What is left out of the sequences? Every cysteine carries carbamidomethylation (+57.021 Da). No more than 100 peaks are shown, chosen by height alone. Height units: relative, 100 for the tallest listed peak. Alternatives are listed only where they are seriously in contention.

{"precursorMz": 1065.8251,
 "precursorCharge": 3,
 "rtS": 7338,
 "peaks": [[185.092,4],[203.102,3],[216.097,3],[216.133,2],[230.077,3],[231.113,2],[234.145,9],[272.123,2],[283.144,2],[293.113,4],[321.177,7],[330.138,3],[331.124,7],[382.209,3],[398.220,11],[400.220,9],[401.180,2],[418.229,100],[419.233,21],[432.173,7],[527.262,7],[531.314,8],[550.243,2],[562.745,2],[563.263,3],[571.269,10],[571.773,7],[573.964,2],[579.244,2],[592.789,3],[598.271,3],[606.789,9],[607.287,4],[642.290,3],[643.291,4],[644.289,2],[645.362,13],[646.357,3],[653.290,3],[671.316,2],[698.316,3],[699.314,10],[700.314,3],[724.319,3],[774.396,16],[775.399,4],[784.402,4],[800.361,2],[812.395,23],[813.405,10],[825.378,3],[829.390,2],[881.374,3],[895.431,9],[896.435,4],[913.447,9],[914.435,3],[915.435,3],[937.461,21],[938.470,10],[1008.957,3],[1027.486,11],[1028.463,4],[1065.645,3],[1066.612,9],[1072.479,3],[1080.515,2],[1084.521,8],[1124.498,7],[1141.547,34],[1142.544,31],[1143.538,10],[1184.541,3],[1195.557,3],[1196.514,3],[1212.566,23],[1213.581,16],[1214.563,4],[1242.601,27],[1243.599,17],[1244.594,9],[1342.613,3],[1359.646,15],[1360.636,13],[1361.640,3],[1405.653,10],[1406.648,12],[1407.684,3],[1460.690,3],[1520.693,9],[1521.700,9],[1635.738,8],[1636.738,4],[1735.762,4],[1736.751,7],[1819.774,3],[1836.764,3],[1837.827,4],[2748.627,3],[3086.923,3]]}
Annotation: 418.229 y4; 1141.547 b10; 1142.544 b10 13C; 1242.601 y11; 1212.566 b11; 812.395 b7; 419.233 y4 13C; 937.461 y8; 1243.599 y11 13C; 774.396 y7; 1359.646 b12; 645.362 y6; 1406.648 y12 13C; 398.220 b3; 1027.486 b9; 1405.653 y12; 938.470 y8 13C; 699.314 b6; 813.405 b7 13C; 571.269 b10++; 1143.538 b10 13C2; 913.447 b8; 1521.700 y13 13C; 400.220 y4-H2O; 606.789 b11++; 1520.693 y13; 234.145 y2; 895.431 b8-H2O; 1244.594 y11 13C2; 531.314 y5; 1084.521 y9; 432.173 int. TTND; 527.262 b4; 1124.498 b10-NH3; 571.773 b10++ 13C; 331.124 int. TND; 1736.751 y15 13C; 321.177 y3; 784.402 a7; 607.287 b11++ 13C; 896.435 b8-H2O 13C; 775.399 y7 13C; 293.113 int. YE; 1735.762 y15; 185.092 int. PS; 1342.613 b12-NH3; 598.271 b11-NH3++; 203.102 int. TT; 1195.557 b11-NH3; 216.097 int. TN; 230.077 int. ND; 1819.774 y16-NH3; 642.290 b5; 700.314 b6 13C; 1460.690 b13; 829.390 b15-H2O++; 272.123 int. PSS; 671.316 b12-H2O++; 216.133 y2-H2O; 562.745 b10-NH3++; 401.180 int. TNNA
Plausible peptides:
1. IFHEN[+0.9840]GITNNAFTTNDYTGFYENLPSSK	0.99
Precursor error: +2.1 ppm
Explained intensity: 82%
Bond coverage: 22 of 27
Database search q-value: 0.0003
Observed mass: 3194.453 Da

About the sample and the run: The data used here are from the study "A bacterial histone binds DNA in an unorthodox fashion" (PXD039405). Experimental condition: organism: Bdellovibrio bacteriovorus; material: cells; extract: whole cell extract; method: Q Exactive, HCD, 120 min gradient. Cleavage enzyme: trypsin. The experiment used HCD for fragmentation.